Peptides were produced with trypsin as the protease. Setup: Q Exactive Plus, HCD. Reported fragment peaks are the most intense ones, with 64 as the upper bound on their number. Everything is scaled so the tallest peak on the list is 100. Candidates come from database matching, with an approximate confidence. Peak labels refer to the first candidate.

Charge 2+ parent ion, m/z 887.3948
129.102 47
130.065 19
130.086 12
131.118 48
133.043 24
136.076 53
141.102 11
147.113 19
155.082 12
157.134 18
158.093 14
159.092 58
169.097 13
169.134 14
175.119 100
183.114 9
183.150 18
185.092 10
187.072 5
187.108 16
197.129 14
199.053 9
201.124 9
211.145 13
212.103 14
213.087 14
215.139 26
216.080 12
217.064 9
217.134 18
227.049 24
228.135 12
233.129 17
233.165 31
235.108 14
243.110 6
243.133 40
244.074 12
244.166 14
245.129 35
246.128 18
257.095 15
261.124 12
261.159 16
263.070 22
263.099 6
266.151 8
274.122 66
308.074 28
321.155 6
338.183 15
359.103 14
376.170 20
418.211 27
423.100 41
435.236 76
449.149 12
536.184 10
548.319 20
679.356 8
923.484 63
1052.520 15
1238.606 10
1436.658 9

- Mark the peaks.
  133.043 [C(cam) immonium] | 136.076 [Y immonium] | 158.093 [y1-NH3] | 159.092 [W immonium] | 175.119 [y1] | 246.128 [a2] | 274.122 [b2] | 321.155 [y2-NH3] | 338.183 [y2] | 376.170 [int. PFM] | 418.211 [y3-NH3] | 423.100 [int. C[Carbamidomethyl]M[Oxidation]D] | 435.236 [y3] | 449.149 [int. M[Oxidation]DW] | 536.184 [b4] | 548.319 [y4] | 679.356 [y5] | 923.484 [y7] | 1052.520 [y8] | 1238.606 [y9]

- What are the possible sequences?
  IC[Carbamidomethyl]M[Oxidation]DWEPFMLPYR
Certainty: very high, 99%
Also possible: none found

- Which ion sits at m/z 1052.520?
  Peak at m/z 1052.520, assigned y8: the last 8 residues (EPFMLPYR), charge 1+.

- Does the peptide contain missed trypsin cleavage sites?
  It has none.